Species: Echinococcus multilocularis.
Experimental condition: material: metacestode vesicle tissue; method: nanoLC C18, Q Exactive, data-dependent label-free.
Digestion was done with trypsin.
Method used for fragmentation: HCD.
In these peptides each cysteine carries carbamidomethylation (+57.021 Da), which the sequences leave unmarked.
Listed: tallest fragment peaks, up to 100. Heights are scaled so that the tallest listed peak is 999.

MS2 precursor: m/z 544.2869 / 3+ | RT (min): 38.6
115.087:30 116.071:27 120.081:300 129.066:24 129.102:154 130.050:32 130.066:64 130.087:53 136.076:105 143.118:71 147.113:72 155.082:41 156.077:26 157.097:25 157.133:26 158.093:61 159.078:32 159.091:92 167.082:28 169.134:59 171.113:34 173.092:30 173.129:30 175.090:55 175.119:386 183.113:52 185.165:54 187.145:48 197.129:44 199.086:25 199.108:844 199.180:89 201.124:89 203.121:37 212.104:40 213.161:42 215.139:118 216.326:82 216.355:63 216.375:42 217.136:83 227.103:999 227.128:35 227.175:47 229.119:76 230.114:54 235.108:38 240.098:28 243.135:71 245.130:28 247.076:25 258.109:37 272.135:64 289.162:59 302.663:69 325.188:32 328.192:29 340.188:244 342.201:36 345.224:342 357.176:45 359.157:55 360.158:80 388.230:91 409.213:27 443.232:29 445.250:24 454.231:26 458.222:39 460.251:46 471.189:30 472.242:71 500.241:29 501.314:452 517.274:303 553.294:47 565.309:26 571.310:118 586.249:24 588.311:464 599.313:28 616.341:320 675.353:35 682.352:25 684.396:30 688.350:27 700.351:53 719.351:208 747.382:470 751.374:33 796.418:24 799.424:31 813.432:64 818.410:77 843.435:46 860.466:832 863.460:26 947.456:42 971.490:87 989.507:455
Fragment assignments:
  175.119 y1+
  345.224 y3+
  460.251 y4+
  517.274 y5+
  588.311 y6+
  719.351 y7+
  818.410 y8+
  947.456 y9+
  215.139 b2+
  472.242 b4+
  571.310 b5+
  684.396 b6+
  813.432 b7+
  158.093 y1-NH3+
  500.241 y5-NH3+
  700.351 y13-NH3++
  197.129 b2-H2O+
  325.188 b3-H2O+
  454.231 b4-H2O+
  553.294 b5-H2O+
  796.418 b7-NH3+
  187.145 a2+
  342.201 int EVI
  357.176 int QEV
  359.157 int TQE
  360.158 int EVM
  458.222 int TQEV
Candidate: LTQEVIEVMAGDGLR
Assignment confidence: 99%
Other possibilities: none
Modified residues: none
Monoisotopic mass: 1629.8396 Da
Mass error: -0.5 ppm
Intensity explained: 27%
Protein match: Calcium-transporting ATPase (EmuJ_001191500, A0A068XUQ1)
Species: Echinococcus multilocularis